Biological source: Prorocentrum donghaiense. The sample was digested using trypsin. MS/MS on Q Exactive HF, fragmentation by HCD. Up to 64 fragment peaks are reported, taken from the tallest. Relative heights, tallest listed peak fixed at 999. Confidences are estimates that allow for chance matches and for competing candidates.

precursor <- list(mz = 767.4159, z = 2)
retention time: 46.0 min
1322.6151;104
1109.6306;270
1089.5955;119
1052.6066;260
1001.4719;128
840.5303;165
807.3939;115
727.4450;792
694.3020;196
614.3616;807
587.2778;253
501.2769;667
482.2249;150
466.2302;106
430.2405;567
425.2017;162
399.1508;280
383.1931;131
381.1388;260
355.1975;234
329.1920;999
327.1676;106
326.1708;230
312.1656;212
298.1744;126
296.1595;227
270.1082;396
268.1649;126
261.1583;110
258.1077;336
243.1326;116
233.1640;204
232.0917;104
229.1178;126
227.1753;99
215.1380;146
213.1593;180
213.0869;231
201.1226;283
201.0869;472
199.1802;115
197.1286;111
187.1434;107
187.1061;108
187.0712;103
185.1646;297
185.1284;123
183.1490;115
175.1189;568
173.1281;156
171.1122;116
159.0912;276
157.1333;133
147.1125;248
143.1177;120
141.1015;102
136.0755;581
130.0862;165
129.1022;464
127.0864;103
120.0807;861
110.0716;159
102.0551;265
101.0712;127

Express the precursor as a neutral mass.
Applying (m/z − 1.00728) × 2 yields 1532.817 Da.

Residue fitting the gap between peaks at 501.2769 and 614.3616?
That is a gap of 113.0847, so it matches leucine or isoleucine (L/I) (residue mass 113.0841).

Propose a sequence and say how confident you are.
(pyro)-QLAEGPEIVIATPGR - 85%; alternatively (pyro)-QLAEGPEVIIATPGR - 15%
These differ by one swap of neighbours.

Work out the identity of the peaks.
175.1189 y1 | 329.1920 y3 | 430.2405 y4 | 501.2769 y5 | 614.3616 y6 | 1052.6066 y10 | 1109.6306 y11 | 296.1595 b3 | 425.2017 b4 | 482.2249 b5 | 312.1656 y3-NH3 | 197.1286 a2 | 268.1649 a3 | 258.1077 int(AEG) | 327.1676 int(ATPG) | 101.0712 Imm-Q | 102.0551 Imm-E